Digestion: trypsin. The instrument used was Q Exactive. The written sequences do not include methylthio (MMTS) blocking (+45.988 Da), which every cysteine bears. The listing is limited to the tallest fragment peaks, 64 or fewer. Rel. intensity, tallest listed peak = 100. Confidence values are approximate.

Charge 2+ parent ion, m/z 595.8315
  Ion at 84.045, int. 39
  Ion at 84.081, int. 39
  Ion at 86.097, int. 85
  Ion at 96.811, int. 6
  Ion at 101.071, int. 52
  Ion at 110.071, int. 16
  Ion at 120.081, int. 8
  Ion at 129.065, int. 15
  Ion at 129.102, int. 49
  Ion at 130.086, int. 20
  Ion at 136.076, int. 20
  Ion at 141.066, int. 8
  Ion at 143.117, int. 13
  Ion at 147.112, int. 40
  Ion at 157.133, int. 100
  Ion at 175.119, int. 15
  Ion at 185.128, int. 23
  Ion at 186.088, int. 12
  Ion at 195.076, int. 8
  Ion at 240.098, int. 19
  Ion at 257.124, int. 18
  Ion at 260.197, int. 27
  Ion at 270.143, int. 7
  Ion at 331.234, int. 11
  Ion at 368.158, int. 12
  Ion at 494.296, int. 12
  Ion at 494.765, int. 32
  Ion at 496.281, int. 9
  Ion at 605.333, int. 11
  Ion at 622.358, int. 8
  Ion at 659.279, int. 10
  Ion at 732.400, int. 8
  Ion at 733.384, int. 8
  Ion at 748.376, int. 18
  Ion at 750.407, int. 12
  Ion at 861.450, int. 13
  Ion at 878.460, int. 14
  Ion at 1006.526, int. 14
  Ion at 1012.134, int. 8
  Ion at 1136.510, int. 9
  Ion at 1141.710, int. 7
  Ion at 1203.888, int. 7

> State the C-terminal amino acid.
Lysine, K.

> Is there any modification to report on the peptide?
Nope.

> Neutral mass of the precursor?
First m/z − 1.00728, then × 2: 1189.648 Da.

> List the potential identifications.
AIQQQQYALK
Certainty: 0.99

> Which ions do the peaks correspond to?
84.045 -> imm Q-NH3 | 84.081 -> imm K-NH3 | 86.097 -> imm L/I | 101.071 -> imm Q | 129.102 -> y1-H2O | 130.086 -> y1-NH3 | 136.076 -> imm Y | 147.112 -> y1 | 157.133 -> a2 | 185.128 -> b2 | 257.124 -> int QQ | 260.197 -> y2 | 331.234 -> y3 | 494.296 -> y4 | 605.333 -> y5-NH3 | 622.358 -> y5 | 733.384 -> y6-NH3 | 750.407 -> y6 | 861.450 -> y7-NH3 | 878.460 -> y7 | 1006.526 -> y8

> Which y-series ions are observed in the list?
y1, y2, y3, y4, y5, y6, y7 and y8.

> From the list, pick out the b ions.
b2.